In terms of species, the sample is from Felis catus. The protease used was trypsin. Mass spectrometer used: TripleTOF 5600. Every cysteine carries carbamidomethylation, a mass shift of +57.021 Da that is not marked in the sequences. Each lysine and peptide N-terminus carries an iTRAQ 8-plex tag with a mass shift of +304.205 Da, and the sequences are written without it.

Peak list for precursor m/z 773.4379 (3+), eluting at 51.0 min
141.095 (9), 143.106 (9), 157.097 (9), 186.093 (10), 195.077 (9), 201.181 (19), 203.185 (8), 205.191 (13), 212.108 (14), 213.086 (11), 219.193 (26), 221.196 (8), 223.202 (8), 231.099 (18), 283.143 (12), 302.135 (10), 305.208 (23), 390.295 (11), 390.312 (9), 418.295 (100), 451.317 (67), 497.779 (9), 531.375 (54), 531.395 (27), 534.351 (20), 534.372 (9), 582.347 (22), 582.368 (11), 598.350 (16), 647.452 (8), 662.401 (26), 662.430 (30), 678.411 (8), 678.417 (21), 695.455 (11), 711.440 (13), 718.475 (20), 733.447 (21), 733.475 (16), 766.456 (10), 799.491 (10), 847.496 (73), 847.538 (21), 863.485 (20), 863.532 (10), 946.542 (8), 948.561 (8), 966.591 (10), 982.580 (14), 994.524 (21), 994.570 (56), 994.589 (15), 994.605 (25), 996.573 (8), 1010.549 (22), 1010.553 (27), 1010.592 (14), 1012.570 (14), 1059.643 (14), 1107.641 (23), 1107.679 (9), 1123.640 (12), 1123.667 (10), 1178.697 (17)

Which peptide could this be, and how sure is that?
ILMANFLAQTEALM(ox)K
How sure: almost certain
Not ruled out: none close

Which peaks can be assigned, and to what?
b_1 (418.295) | b_5 (847.496) | y_1 (451.317) | b_6 (994.570) | b_2 (531.375) | b_3 (662.430) | b_7 (1107.641) | b_4 (733.447) | y_2-CH4SO (534.351) | y_4-CH4SO (718.475) | internal TE (231.099) | b_8 (1178.697) | y_2 (598.350) | y_6 (1012.570) | y_3 (711.440) | a_1 (390.295) | internal TE-H2O (213.086) | internal TEA (302.135) | y_6-H2O^2 (497.779) | y_6-CH4SO (948.561)

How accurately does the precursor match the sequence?
Calculated m/z: 773.4406; error: -3.5 ppm.

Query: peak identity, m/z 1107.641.
Ion b_7 is the peak at m/z 1107.641: the first 7 residues (ILMANFL), charge 1+.

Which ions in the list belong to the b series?
b1, b2, b3, b4, b5, b6, b7 and b8.

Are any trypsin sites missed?
No missed cleavages.